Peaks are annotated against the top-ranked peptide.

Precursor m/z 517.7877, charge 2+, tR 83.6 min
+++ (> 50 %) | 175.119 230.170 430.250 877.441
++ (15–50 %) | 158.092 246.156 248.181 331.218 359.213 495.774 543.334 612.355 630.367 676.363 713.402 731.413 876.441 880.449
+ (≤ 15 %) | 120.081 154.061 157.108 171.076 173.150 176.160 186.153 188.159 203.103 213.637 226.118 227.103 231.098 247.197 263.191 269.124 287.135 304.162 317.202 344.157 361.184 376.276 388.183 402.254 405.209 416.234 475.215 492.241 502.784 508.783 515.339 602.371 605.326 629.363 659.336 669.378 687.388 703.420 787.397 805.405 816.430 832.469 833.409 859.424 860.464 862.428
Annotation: 157.108 (y1-H2O+) | 158.092 (y1-NH3+) | 175.119 (y1+) | 203.103 (internal TE-CO) | 230.170 (cleaved tag) | 231.098 (internal TE) | 287.135 (y2-NH3+) | 304.162 (y2+) | 331.218 (a1+) | 359.213 (b1+) | 388.183 (y3-NH3+) | 402.254 (a2+) | 405.209 (y3+) | 430.250 (b2+) | 475.215 (y4-NH3+) | 492.241 (y4+) | 508.783 (precursor-H2O++) | 515.339 (a3+) | 543.334 (b3+) | 602.371 (a4+) | 605.326 (y5+) | 612.355 (b4-H2O+) | 630.367 (b4+) | 659.336 (y6-NH3+) | 676.363 (y6+) | 703.420 (a5+) | 713.402 (b5-H2O+) | 731.413 (b5+) | 860.464 (b6+)
Assignment: [TMT6plex]-EALSTER
ID confidence: 99%
Monoisotopic mass: 1033.5607 Da | Precursor error: +0.2 ppm | Observed mass: 1033.561 Da

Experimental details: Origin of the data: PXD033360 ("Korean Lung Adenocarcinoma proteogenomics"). Organism(s): Homo sapiens. Conditions of this sample: material: lung tissue; clinical group: never-smoker lung adenocarcinoma without EGFR or ALK alteration; extract: tryptic peptides, high-pH reversed-phase fraction, global proteome; fraction: 16. For digestion, trypsin was used. MS/MS on Q Exactive, fragmentation by HCD.